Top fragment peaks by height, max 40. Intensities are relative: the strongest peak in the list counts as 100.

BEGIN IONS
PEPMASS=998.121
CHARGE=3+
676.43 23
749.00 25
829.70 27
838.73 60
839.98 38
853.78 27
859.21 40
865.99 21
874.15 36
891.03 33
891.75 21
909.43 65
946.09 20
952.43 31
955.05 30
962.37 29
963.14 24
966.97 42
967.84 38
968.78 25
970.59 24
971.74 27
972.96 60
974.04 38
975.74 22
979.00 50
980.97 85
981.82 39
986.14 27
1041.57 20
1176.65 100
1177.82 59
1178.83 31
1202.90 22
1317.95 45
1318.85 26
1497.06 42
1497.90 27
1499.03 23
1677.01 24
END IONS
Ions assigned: 1176.65 = y10 | 838.73 = y15++ | 874.15 = y16++ | 1177.82 = y10 13C
Plausible peptides:
- KEDTGVETSVEAAPTAETPEETGEETER: 60%
Measured neutral mass: 2991.341 Da

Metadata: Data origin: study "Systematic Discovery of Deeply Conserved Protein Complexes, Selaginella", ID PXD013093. Source organism: Selaginella moellendorffii. Experimental condition: run type: fraction series; material: green tissue; extract: native protein extract, size exclusion chromatography; fraction: SEC fraction 03. The protein sample was treated with trypsin for digestion. The experiment used Orbitrap Fusion Lumos as its mass spectrometer. Fragment m/z values are accurate only to about 0.5.